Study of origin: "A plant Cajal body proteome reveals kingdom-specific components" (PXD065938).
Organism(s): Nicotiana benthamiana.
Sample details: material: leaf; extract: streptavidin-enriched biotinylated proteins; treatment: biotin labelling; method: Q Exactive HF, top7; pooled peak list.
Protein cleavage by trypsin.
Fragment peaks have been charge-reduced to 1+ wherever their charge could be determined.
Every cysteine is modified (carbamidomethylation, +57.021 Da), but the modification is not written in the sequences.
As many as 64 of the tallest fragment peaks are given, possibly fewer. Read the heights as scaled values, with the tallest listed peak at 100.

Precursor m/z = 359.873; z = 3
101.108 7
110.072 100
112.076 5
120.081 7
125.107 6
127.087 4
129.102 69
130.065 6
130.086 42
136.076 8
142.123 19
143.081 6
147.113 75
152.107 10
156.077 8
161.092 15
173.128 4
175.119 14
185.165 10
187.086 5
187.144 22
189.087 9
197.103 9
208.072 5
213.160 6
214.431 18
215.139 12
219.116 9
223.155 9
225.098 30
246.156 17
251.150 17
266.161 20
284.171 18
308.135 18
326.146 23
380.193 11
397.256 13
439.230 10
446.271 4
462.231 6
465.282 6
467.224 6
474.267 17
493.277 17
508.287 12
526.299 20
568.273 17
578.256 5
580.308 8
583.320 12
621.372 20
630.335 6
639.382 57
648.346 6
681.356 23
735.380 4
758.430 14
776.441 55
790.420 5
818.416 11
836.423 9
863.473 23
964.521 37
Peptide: LTSHLELHK
Confidence in the match: secure
Modified residues: none | Chemical formula: C48H80N14O14 | Calculated mass: 1076.5978 Da | Explained intensity: 74% | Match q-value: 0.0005 | From protein: Small ribosomal subunit protein uS15c (rps15, Q3C1P7) | Measured neutral mass: 1076.597 Da
Ion assignments:
  101.108 immonium K
  110.072 immonium H
  129.102 y1-H2O
  130.086 y1-NH3
  147.113 y1
  161.092 internal TS-CO
  187.144 a2
  189.087 internal TS
  197.103 internal SH-CO
  215.139 b2
  223.155 internal HL-CO
  225.098 internal SH
  251.150 internal HL
  266.161 y2-H2O
  284.171 y2
  308.135 internal TSH-H2O
  326.146 internal TSH
  380.193 internal HLE
  397.256 y3
  439.230 b4
  467.224 internal SHLE
  493.277 internal HLEL
  508.287 y4-H2O
  526.299 y4
  621.372 y5-H2O
  639.382 y5
  681.356 b6
  758.430 y6-H2O
  776.441 y6
  863.473 y7
  964.521 y8